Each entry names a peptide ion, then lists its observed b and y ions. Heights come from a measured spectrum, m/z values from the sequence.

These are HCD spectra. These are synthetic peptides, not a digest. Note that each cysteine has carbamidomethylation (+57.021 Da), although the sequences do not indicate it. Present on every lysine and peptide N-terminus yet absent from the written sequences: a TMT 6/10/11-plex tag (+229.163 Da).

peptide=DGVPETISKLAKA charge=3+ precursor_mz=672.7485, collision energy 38
345.197 / 41.99 "b1"
402.219 / 62.99 "b2"
447.313 / 22.00 "y2"
494.850 / 7.00 "y5^2+"
501.287 / 100.00 "b3"
518.350 / 26.00 "y3"
538.366 / 16.00 "y6^2+"
594.908 / 6.00 "y7^2+"
598.340 / 2.00 "b4"
631.434 / 22.00 "y4"
645.431 / 13.00 "y8^2+"
693.406 / 14.00 "b9^2+"
709.953 / 4.00 "y9^2+"
727.382 / 13.00 "b5"
749.948 / 9.00 "b10^2+"
758.479 / 56.01 "y10^2+"
785.466 / 7.00 "b11^2+"
808.013 / 2.00 "y11^2+"
828.430 / 9.00 "b6"
836.524 / 8.00 "y12^2+"
941.514 / 3.00 "b7"
988.692 / 2.00 "y5"
1028.546 / 1.00 "b8"
1075.724 / 7.00 "y6"
1289.856 / 2.00 "y8"
1515.951 / 6.00 "y10"

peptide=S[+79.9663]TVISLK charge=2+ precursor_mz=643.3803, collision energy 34
376.276 / 100.00 "y1"
397.169 / 36.01 "b1"
445.300 / 11.00 "y6^2+"
489.360 / 30.00 "y2"
576.392 / 89.01 "y3"
597.285 / 17.00 "b3"
689.476 / 56.98 "y4"
710.369 / 23.00 "b4"
788.544 / 20.00 "y5"
889.592 / 37.01 "y6"

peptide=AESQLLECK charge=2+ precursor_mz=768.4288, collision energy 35
301.207 / 48.00 "b1"
376.276 / 46.00 "y1"
430.250 / 72.02 "b2"
517.282 / 40.99 "b3"
536.306 / 75.98 "y2"
645.341 / 100.00 "b4"
665.349 / 54.98 "y3"
758.425 / 81.98 "b5"
778.433 / 50.00 "y4"
871.509 / 50.98 "b6"
891.517 / 36.01 "y5"
1000.551 / 32.01 "b7"
1019.576 / 7.00 "y6"
1106.608 / 23.00 "y7"
1160.582 / 8.00 "b8"
1235.650 / 14.00 "y8"

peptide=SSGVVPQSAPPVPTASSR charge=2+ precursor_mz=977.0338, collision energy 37
175.119 / 7.00 "y1"
262.151 / 2.00 "y2"
317.202 / 11.00 "b1"
349.183 / 2.00 "y3"
404.234 / 8.00 "b2"
420.220 / 3.00 "y4"
456.251 / 4.00 "y9^2+"
461.256 / 31.01 "b3"
521.268 / 1.00 "y5"
560.324 / 100.00 "b4"
618.321 / 21.00 "y6"
647.841 / 1.00 "y13^2+"
659.393 / 83.01 "b5"
717.389 / 2.00 "y7"
756.445 / 2.00 "b6"
814.442 / 7.00 "y8"
884.504 / 6.00 "b7"
911.495 / 50.98 "y9"
971.536 / 10.00 "b8"
982.532 / 9.00 "y10"
1042.573 / 15.00 "b9"
1069.564 / 11.00 "y11"
1139.626 / 1.00 "b10"
1197.622 / 4.00 "y12"
1294.675 / 85.01 "y13"
1335.747 / 2.00 "b12"
1393.743 / 12.00 "y14"
1492.812 / 1.00 "y15"
1549.833 / 3.00 "y16"
1636.865 / 4.00 "y17"

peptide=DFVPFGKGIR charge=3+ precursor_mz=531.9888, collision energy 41
175.119 / 49.00 "y1"
288.203 / 2.00 "y2"
345.197 / 58.98 "b1"
351.745 / 1.00 "y4^2+"
380.256 / 5.00 "y5^2+"
453.790 / 2.00 "y6^2+"
492.266 / 100.00 "b2"
502.316 / 54.00 "y7^2+"
551.850 / 10.00 "y8^2+"
591.334 / 89.01 "b3"
625.371 / 34.01 "b7^2+"
653.882 / 18.99 "b8^2+"
710.424 / 10.00 "b9^2+"
759.504 / 6.00 "y5"
835.455 / 4.00 "b5"
892.477 / 3.00 "b6"
906.572 / 7.00 "y6"
1003.625 / 56.98 "y7"
1102.693 / 3.00 "y8"
1249.762 / 2.00 "y9"

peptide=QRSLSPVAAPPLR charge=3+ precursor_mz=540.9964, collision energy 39
175.119 / 73.00 "y1"
193.132 / 2.00 "y3^2+"
241.658 / 10.00 "y4^2+"
257.669 / 26.00 "b2^2+"
288.203 / 3.00 "y2"
301.185 / 18.01 "b3^2+"
357.727 / 6.00 "b4^2+"
358.229 / 12.00 "b1"
385.256 / 22.00 "y3"
401.243 / 28.00 "b5^2+"
410.756 / 2.00 "y8^2+"
449.769 / 24.00 "b6^2+"
482.309 / 66.99 "y4"
499.303 / 66.02 "b7^2+"
514.330 / 4.00 "b2"
534.822 / 100.00 "b8^2+"
553.346 / 30.00 "y5"
570.340 / 66.99 "b9^2+"
601.362 / 4.00 "b3"
618.867 / 4.00 "b10^2+"
624.383 / 77.00 "y6"
632.380 / 2.00 "y12^2+"
667.393 / 1.00 "b11^2+"
714.446 / 4.00 "b4"
723.451 / 26.00 "y7"
801.478 / 11.00 "b5"
820.504 / 39.99 "y8"
898.531 / 2.00 "b6"
907.536 / 12.00 "y9"
997.599 / 6.00 "b7"
1020.620 / 5.00 "y10"
1068.636 / 7.00 "b8"
1107.652 / 9.00 "y11"
1139.673 / 10.00 "b9"
1263.753 / 1.00 "y12"

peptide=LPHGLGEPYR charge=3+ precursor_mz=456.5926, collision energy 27
175.119 / 9.00 "y1"
218.121 / 2.00 "y3^2+"
289.187 / 70.02 "b3^2+"
317.697 / 100.00 "b4^2+"
343.254 / 29.00 "b1"
374.239 / 27.00 "b5^2+"
402.750 / 15.00 "b6^2+"
435.235 / 32.01 "y3"
440.307 / 28.00 "b2"
467.271 / 32.01 "b7^2+"
513.262 / 4.00 "y9^2+"
515.798 / 4.00 "b8^2+"
564.278 / 6.00 "y4"
577.366 / 10.00 "b3"
597.329 / 2.00 "b9^2+"
621.299 / 62.99 "y5"
634.387 / 5.00 "b4"
734.383 / 20.00 "y6"
791.405 / 56.01 "y7"
928.464 / 2.00 "y8"

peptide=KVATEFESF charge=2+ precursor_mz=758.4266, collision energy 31
166.086 / 8.00 "y1"
253.118 / 10.00 "y2"
429.794 / 7.00 "b4^2+"
494.316 / 52.98 "b5^2+"
567.850 / 37.01 "b6^2+"
587.428 / 7.00 "b1"
632.371 / 100.00 "b7^2+"
675.887 / 42.99 "b8^2+"
686.497 / 4.00 "b2"
757.534 / 6.00 "b3"
858.581 / 4.00 "b4"
987.624 / 12.00 "b5"
1134.692 / 6.00 "b6"
1263.735 / 7.00 "b7"

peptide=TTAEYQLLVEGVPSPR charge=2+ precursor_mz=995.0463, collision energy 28
175.119 / 9.00 "y1"
272.172 / 15.00 "y2"
331.218 / 47.00 "b1"
359.204 / 8.00 "y3"
432.266 / 34.01 "b2"
456.257 / 100.00 "y4"
503.303 / 35.01 "b3"
555.325 / 8.00 "y5"
612.346 / 97.02 "y6"
632.345 / 64.01 "b4"
741.389 / 32.01 "y7"
795.409 / 31.01 "b5"
840.457 / 25.00 "y8"
923.467 / 40.99 "b6"
953.541 / 31.01 "y9"
1036.551 / 45.00 "b7"
1066.625 / 26.00 "y10"
1149.635 / 35.01 "b8"
1194.684 / 20.00 "y11"
1248.704 / 29.00 "b9"
1357.747 / 39.99 "y12"
1377.746 / 37.01 "b10"
1434.768 / 15.00 "b11"
1486.790 / 18.99 "y13"
1533.836 / 30.00 "b12"
1557.827 / 12.00 "y14"
1658.875 / 17.00 "y15"

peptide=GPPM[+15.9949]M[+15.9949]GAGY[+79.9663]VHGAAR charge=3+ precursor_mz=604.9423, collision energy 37
175.119 / 21.00 "y1"
246.156 / 11.00 "y2"
256.140 / 37.99 "y5^2+"
287.192 / 58.01 "b1"
305.675 / 11.00 "y6^2+"
317.193 / 11.00 "y3"
374.215 / 100.00 "y4"
384.244 / 60.01 "b2"
427.189 / 9.00 "y7^2+"
455.700 / 37.01 "y8^2+"
481.297 / 2.00 "b3"
491.219 / 20.00 "y9^2+"
511.274 / 75.00 "y5"
519.729 / 14.00 "y10^2+"
593.247 / 5.00 "y11^2+"
610.342 / 36.01 "y6"
628.333 / 50.98 "b4"
832.389 / 6.00 "b6"
853.372 / 15.00 "y7"
903.427 / 4.00 "b7"
910.393 / 68.02 "y8"
960.448 / 3.00 "b8"
981.430 / 18.01 "y9"
1038.452 / 29.00 "y10"
1185.487 / 3.00 "y11"